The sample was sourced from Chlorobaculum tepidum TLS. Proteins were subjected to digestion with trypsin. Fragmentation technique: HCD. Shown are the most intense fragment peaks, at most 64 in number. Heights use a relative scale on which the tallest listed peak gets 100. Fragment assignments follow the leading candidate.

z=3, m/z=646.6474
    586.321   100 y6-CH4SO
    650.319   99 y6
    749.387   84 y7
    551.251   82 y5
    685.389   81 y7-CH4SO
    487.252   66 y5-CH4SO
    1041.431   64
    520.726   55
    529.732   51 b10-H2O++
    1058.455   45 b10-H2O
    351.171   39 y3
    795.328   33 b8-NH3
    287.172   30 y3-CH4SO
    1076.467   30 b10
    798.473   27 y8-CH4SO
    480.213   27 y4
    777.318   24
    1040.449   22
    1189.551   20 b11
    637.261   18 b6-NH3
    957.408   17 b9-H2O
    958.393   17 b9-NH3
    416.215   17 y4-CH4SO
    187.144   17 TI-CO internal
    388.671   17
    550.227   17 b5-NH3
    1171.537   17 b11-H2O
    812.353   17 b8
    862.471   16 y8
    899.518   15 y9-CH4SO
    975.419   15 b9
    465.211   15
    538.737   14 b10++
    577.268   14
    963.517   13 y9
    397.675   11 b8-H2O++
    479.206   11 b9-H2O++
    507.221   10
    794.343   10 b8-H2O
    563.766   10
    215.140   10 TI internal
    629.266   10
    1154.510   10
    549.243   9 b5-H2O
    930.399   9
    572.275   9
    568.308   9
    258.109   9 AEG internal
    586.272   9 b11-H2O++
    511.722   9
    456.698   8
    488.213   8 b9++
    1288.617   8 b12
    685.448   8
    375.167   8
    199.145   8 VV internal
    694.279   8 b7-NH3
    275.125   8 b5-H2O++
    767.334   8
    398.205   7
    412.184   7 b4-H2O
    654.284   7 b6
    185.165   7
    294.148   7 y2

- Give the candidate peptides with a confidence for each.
  1. QSDVHSGTYTIVVAEGM(+15.99)K | 0.99

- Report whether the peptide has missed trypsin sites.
  No missed sites.

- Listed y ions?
  y2, y3, y4, y5, y6, y7, y8 and y9.